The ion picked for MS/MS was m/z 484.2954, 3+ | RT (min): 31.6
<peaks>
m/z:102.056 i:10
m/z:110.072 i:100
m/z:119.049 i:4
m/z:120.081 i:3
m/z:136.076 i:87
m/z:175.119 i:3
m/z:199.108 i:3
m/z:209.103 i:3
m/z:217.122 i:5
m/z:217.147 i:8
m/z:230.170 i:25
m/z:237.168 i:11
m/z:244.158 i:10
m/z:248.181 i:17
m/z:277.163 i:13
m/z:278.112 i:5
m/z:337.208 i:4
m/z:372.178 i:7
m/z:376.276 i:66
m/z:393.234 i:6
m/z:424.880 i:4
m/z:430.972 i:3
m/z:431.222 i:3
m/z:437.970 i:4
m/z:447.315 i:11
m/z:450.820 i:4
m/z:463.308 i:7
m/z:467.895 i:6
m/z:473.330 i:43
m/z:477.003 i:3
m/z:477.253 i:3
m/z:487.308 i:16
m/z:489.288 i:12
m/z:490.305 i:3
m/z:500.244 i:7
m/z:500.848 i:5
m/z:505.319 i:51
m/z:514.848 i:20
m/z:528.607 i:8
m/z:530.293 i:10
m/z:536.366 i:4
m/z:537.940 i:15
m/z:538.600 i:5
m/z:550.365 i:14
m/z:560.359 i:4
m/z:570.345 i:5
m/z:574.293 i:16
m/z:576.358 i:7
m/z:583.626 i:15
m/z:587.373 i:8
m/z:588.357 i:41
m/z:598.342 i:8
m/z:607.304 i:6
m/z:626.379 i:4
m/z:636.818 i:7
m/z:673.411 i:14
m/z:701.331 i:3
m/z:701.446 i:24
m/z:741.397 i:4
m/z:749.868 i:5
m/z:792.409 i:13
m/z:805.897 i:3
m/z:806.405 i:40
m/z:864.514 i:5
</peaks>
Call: [+229.1629]-SATVIYNPK[+229.1629], probability 99%
PTMs: a TMT 6/10/11-plex tag on the N-terminus and a TMT 6/10/11-plex tag on K9; Formula: C61[13C]8H113N13[15N]2O18; Calculated monoisotopic mass: 1449.8597 Da; Intensity explained: 37%; Bond coverage: 6 of 8; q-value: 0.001; Protein match: Copper-transporting ATPase 1 (Atp7a, P70705); Location: 47-55; Organism: Rattus norvegicus
Peak identities:
<peaks>
m/z:102.056 i:10 assignment:none
m/z:110.072 i:100 assignment:none
m/z:119.049 i:4 assignment:none
m/z:120.081 i:3 assignment:none
m/z:136.076 i:87 assignment:imm Y
m/z:175.119 i:3 assignment:none
m/z:199.108 i:3 assignment:none
m/z:209.103 i:3 assignment:none
m/z:217.122 i:5 assignment:none
m/z:217.147 i:8 assignment:none
m/z:230.170 i:25 assignment:tag ion
m/z:237.168 i:11 assignment:y(2) 2+
m/z:244.158 i:10 assignment:none
m/z:248.181 i:17 assignment:none
m/z:277.163 i:13 assignment:none
m/z:278.112 i:5 assignment:none
m/z:337.208 i:4 assignment:none
m/z:372.178 i:7 assignment:none
m/z:376.276 i:66 assignment:y(1)
m/z:393.234 i:6 assignment:none
m/z:424.880 i:4 assignment:none
m/z:430.972 i:3 assignment:none
m/z:431.222 i:3 assignment:none
m/z:437.970 i:4 assignment:none
m/z:447.315 i:11 assignment:none
m/z:450.820 i:4 assignment:none
m/z:463.308 i:7 assignment:none
m/z:467.895 i:6 assignment:none
m/z:473.330 i:43 assignment:y(2)
m/z:477.003 i:3 assignment:none
m/z:477.253 i:3 assignment:none
m/z:487.308 i:16 assignment:none
m/z:489.288 i:12 assignment:b(3)
m/z:490.305 i:3 assignment:none
m/z:500.244 i:7 assignment:none
m/z:500.848 i:5 assignment:none
m/z:505.319 i:51 assignment:none
m/z:514.848 i:20 assignment:none
m/z:528.607 i:8 assignment:none
m/z:530.293 i:10 assignment:none
m/z:536.366 i:4 assignment:none
m/z:537.940 i:15 assignment:none
m/z:538.600 i:5 assignment:none
m/z:550.365 i:14 assignment:none
m/z:560.359 i:4 assignment:a(4)
m/z:570.345 i:5 assignment:b(4)-H2O
m/z:574.293 i:16 assignment:none
m/z:576.358 i:7 assignment:none
m/z:583.626 i:15 assignment:none
m/z:587.373 i:8 assignment:y(3)
m/z:588.357 i:41 assignment:b(4)
m/z:598.342 i:8 assignment:none
m/z:607.304 i:6 assignment:none
m/z:626.379 i:4 assignment:none
m/z:636.818 i:7 assignment:none
m/z:673.411 i:14 assignment:none
m/z:701.331 i:3 assignment:none
m/z:701.446 i:24 assignment:b(5)
m/z:741.397 i:4 assignment:none
m/z:749.868 i:5 assignment:none
m/z:792.409 i:13 assignment:none
m/z:805.897 i:3 assignment:none
m/z:806.405 i:40 assignment:none
m/z:864.514 i:5 assignment:none
</peaks>

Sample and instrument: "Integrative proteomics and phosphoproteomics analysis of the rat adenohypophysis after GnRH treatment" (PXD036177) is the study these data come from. Species of origin: Rattus norvegicus. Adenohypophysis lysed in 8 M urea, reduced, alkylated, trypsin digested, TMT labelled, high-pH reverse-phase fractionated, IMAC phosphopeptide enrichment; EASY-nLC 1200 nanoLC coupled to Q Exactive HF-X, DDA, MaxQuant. Experimental condition: material: adenohypophysis; multiplexed conditions: negative control and GnRH (gonadorelin) treated. Cleavage enzyme: trypsin. Fragment ions were generated by HCD.